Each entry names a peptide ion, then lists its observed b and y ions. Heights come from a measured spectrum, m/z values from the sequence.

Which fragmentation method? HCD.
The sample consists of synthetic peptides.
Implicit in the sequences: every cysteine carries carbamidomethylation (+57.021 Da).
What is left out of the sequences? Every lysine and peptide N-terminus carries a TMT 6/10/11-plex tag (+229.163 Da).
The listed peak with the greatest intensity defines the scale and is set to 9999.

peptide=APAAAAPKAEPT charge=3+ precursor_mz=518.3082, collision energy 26
120.066: 700 (y1) / 217.118: 3501 (y2) / 301.207: 300 (b1)
436.258: 600 (y6^2) / 469.297: 300 (b3) / 471.777: 200 (y7^2)
540.334: 1700 (b4) / 568.863: 1000 (b8^2) / 604.382: 1000 (b9^2)
611.371: 3200 (b5) / 668.903: 9999 (b10^2) / 682.409: 1700 (b6)
871.509: 1999 (y6) / 942.546: 100 (y7)

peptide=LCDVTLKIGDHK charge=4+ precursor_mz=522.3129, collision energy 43
257.171: 2400 (y2^2) / 314.684: 400 (y3^2) / 343.195: 600 (y4^2)
343.254: 2199 (b1) / 376.276: 5698 (y1) / 385.913: 100 (y6^3)
399.737: 400 (y5^2) / 423.608: 100 (y7^3) / 457.290: 200 (y8^3)
503.285: 1700 (b2) / 513.335: 5097 (y2) / 578.366: 1500 (y6^2)
618.312: 9999 (b3) / 628.362: 600 (y3) / 634.908: 1100 (y7^2)
644.889: 1899 (b7^2) / 685.383: 1700 (y4) / 701.431: 200 (b8^2)
717.380: 1600 (b4) / 729.941: 100 (b9^2) / 734.966: 100 (y9^2)
787.455: 700 (b10^2) / 798.467: 600 (y5) / 818.428: 1000 (b5)
931.512: 300 (b6)

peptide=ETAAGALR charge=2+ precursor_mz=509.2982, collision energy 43
175.119: 9999 (y1) / 288.203: 800 (y2) / 359.213: 1600 (b1)
416.262: 600 (y4) / 460.260: 1500 (b2) / 487.299: 900 (y5)
531.298: 2700 (b3) / 558.336: 1100 (y6) / 602.335: 1899 (b4)
659.356: 8700 (b5) / 730.393: 4399 (b6)

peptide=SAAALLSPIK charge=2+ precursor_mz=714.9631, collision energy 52
317.202: 5497 (b1) / 376.276: 4099 (y1) / 388.239: 6801 (b2)
459.276: 9999 (b3) / 489.360: 600 (y2) / 530.314: 9301 (b4)
586.413: 1300 (y3) / 643.398: 2600 (b5) / 673.445: 500 (y4)
756.482: 400 (b6)

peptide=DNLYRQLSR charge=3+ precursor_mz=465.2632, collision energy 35
175.119: 4899 (y1) / 262.151: 1600 (y2) / 330.201: 500 (y5^2)
345.197: 6601 (b1) / 375.235: 1600 (y3) / 411.733: 800 (y6^2)
446.248: 3200 (b5^2) / 459.240: 9301 (b2) / 468.275: 1100 (y7^2)
503.294: 5097 (y4) / 510.277: 3300 (b6^2) / 525.296: 9999 (y8^2)
566.819: 1600 (b7^2) / 572.324: 7001 (b3) / 610.335: 3701 (b8^2)
735.387: 1200 (b4)

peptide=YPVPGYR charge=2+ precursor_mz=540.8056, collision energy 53
175.119: 6401 (y1) / 296.166: 100 (y5^2) / 338.182: 600 (y2)
393.234: 9999 (b1) / 395.204: 400 (y3) / 490.286: 2099 (b2)
492.257: 2900 (y4) / 589.355: 1300 (b3) / 591.325: 300 (y5)
688.378: 800 (y6)